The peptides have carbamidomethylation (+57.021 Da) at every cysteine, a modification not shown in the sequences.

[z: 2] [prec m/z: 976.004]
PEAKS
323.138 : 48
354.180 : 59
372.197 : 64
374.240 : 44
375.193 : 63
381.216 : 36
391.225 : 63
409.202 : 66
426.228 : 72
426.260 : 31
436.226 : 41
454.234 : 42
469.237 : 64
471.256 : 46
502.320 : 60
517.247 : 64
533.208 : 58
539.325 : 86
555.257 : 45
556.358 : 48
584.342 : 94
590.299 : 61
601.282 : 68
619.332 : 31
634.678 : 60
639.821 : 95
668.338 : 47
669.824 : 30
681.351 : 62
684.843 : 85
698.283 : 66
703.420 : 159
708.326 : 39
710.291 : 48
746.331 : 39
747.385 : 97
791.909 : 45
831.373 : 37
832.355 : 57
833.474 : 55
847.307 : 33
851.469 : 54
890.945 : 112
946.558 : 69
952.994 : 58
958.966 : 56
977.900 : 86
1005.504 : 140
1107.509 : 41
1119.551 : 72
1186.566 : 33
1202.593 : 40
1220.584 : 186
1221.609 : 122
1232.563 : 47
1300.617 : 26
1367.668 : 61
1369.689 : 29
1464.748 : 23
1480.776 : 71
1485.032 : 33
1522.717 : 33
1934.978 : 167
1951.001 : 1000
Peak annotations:
374.240 y3
1005.504 y8
1119.551 y9
1220.584 y10
1367.668 y11
890.945 y15++
471.256 b5
584.342 b6
601.282 y5-NH3
1202.593 y10-H2O
354.180 b4-H2O
454.234 b5-NH3
1951.001 p
Suggested sequence: GLSNVLFTNCVKDENIK
Posterior probability: 90%
Lower-ranked matches: none close
Chemical formula: C84H139N23O28S
Calculated mass: 1949.9881 Da
Intensity explained: 40%
Bond coverage: 7 of 16
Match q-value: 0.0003
From protein: Mitochondrial ribosome-associated GTPase 1 (Mtg1, Q8R2R6)
Protein positions: 103-119
Measured neutral mass: 1949.993 Da
Order taken from the database: G1-L2, S3-V5, C10-E14, N15-K17

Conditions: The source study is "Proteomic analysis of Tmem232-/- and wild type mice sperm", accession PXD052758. Sampled organism(s): Mus musculus. Sample details: material: sperm from caudal epididymis; time: 8 weeks old; multiplexed genotypes: Tmem232 knockout and wild type. Digest: trypsin. The measurements were made on timsTOF Pro. Note that fragments of known charge are reported as if singly charged.